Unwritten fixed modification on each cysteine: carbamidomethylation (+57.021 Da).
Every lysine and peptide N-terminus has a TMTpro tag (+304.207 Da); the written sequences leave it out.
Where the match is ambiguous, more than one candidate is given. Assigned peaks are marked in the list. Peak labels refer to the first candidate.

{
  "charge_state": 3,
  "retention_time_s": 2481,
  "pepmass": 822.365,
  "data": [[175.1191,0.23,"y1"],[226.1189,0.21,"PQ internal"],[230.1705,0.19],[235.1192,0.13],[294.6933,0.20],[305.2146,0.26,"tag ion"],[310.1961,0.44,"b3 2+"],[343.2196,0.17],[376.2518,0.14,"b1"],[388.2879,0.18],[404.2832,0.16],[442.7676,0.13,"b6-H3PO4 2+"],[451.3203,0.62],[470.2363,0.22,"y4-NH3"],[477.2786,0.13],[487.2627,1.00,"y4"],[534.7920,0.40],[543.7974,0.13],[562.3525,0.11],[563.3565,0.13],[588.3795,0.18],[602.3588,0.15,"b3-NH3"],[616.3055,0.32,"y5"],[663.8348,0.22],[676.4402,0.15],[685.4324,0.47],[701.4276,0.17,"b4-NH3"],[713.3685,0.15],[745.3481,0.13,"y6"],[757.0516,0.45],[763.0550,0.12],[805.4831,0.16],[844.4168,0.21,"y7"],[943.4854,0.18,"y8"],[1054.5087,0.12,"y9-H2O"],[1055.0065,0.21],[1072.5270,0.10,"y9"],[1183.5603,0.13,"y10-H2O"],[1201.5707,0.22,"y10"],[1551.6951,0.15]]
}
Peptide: ASRVPS[+79.9663]S[+79.9663]DEEVVEEPQSR
Confidence: 90%
PTMs: phosphorylation on S6 and phosphorylation on S7 | Share of listed intensity explained: 48% | Bonds covered: 10 of 17 | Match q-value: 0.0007 | Source protein: 182 kDa tankyrase-1-binding protein (Tnks1bp1, P58871) | Residues the ladder does not order: S2-R3, V4-D8, P15-S17

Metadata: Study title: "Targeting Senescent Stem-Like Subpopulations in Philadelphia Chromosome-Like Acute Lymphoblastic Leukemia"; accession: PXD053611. Sample species: Mus musculus. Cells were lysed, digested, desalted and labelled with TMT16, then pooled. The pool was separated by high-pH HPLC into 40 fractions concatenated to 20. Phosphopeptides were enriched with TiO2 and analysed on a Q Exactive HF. Sample conditions: run type: fraction series; material: leukemia cells from xenograft; health: CRLF2-rearranged Ph-like B-cell acute lymphoblastic leukemia; treatment: ruxolitinib in vivo; extract: TiO2 phosphopeptide enrichment; mixed channels: ruxolitinib 0, 3, 7, 28, 56 days in two xenograft models; fraction: 5. Proteins were digested with trypsin. The fragmentation method was HCD, and the measurements were made on Q Exactive HF.